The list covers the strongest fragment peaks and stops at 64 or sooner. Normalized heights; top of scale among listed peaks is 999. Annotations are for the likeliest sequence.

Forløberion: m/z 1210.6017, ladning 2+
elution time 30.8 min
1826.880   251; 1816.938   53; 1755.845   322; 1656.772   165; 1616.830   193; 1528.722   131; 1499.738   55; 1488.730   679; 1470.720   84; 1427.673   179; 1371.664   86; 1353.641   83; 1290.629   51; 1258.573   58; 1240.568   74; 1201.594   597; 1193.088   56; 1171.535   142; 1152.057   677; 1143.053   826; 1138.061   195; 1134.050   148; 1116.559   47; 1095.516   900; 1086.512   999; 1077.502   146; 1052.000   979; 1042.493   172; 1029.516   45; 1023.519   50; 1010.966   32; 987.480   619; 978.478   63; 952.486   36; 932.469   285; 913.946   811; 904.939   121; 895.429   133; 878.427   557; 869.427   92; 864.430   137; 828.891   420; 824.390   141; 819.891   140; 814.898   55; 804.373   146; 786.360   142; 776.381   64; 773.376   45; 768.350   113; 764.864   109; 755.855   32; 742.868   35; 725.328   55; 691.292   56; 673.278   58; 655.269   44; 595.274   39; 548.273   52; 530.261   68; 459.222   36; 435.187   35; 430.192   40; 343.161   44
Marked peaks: 343.161 b4; 430.192 b5; 435.187 internal AFES; 673.278 b8-18; 691.292 b8; 755.855 b16-18(2+); 764.864 b16(2+); 776.381 a9; 786.360 b9-18; 804.373 b9; 819.891 b17-18(2+); 828.891 b17(2+); 869.427 b18-18(2+); 878.427 b18(2+); 904.939 b19-18(2+); 913.946 b19(2+); 932.469 b10; 952.486 y18(2+); 978.478 b20-18(2+); 987.480 b20(2+); 1029.516 b11; 1052.000 b21(2+); 1086.512 b22-18(2+); 1095.516 b22(2+); 1116.559 b12; 1143.053 b23-18(2+); 1152.057 b23(2+); 1201.594 prec-18(2+); 1427.673 b15; 1470.720 y14-18; 1488.730 y14; 1528.722 b16; 1616.830 y15; 1656.772 b17; 1755.845 b18; 1816.938 y17; 1826.880 b19
Peptide: GLGDSSSSLKPSSSHTQVAFESIV - confident, 99%
Elemental formula: C103H166N28O39
Calculated monoisotopic mass: 2419.1867 Da
Mass error: +0.9 ppm
Bond coverage: 18 of 23
Source protein: Probable alpha,alpha-trehalose-phosphate synthase [UDP-forming] 8 (TPS8, Q0WUI9)
Position in protein: 833-856
Species: Arabidopsis thaliana
Precursor neutral mass: 2419.189 Da
Order not fixed by the main ion series: G1-D4, S13-H15

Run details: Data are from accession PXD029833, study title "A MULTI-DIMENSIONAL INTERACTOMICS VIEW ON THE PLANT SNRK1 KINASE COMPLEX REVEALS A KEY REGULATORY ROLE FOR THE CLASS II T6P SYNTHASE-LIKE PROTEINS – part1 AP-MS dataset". Origin (species): Arabidopsis thaliana. Proteins were cut into peptides with trypsin.